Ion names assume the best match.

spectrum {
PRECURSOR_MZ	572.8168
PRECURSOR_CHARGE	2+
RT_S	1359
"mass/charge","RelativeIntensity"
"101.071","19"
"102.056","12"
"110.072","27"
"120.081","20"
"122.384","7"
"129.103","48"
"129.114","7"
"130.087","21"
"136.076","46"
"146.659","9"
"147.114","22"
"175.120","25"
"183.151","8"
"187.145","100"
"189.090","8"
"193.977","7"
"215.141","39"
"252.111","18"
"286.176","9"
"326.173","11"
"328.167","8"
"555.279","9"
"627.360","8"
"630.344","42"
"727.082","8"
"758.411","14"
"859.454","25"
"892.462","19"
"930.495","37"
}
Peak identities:
* 147.114 = y(1) +K
* 630.344 = y(6)
* 758.411 = y(8) +GA
* 859.454 = y(9) +T
* 930.495 = y(10) +A
* 215.141 = b(2) +TL
* 286.176 = b(3) +A
* 129.103 = y(1)-H2O
* 130.087 = y(1)-NH3
* 187.145 = a(2)
* 326.173 = int PLD
Possible sequences:
* TLATGAPLDASK (90%)
PTMs: none; Calculated monoisotopic mass: 1143.6136 Da; Bonds covered: 5 of 11; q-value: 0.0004; Species: Saccharomyces cerevisiae; Order not fixed by the main ion series: T1-L2, G5-A6, P7-S11

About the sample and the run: Organism(s): Saccharomyces cerevisiae. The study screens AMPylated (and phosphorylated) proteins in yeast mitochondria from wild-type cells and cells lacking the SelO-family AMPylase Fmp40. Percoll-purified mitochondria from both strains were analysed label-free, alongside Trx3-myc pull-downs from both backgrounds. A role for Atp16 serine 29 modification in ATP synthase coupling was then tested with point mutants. Sample details: material: mitochondria; genotype: fmp40 deletion; method: Orbitrap Exploris 480, DDA positive mode. Digestion enzyme: trypsin. Precursor fragmentation: HCD.